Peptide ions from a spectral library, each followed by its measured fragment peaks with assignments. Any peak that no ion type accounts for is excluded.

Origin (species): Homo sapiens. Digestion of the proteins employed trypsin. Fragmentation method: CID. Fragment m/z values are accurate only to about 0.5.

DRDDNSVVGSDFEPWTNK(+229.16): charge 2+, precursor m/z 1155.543
BEGIN PEAKS
376.41 (5) = y1
387.32 (10) = b3
502.34 (12) = b4
784.52 (5) = b7-H2O
802.39 (6) = b7
873.56 (7) = a8
874.53 (100) = y5
875.59 (18) = y5 M+1
901.51 (14) = b8
1003.58 (7) = y6
1045.58 (11) = b10
1089.32 (14) = y17-H2O^2
1098.23 (90) = y17^2
1132.71 (9) = y7-H2O
1133.63 (10) = y7-NH3
1143.59 (11) = b11-NH3
1146.87 (15) = precursor-H2O^2
1160.54 (6) = b11
1307.66 (6) = b12
1409.87 (17) = y10
1410.83 (8) = y10 M+1
1419.69 (5) = b13-NH3
1436.70 (37) = b13
1437.78 (19) = b13 M+1
1508.87 (13) = y11
1509.94 (7) = y11 M+1
1719.84 (5) = b15
1809.03 (26) = y14
1810.17 (9) = y14 M+1
1924.13 (7) = y15
1925.10 (5) = y15 M+1
END PEAKS
ID confidence: 99%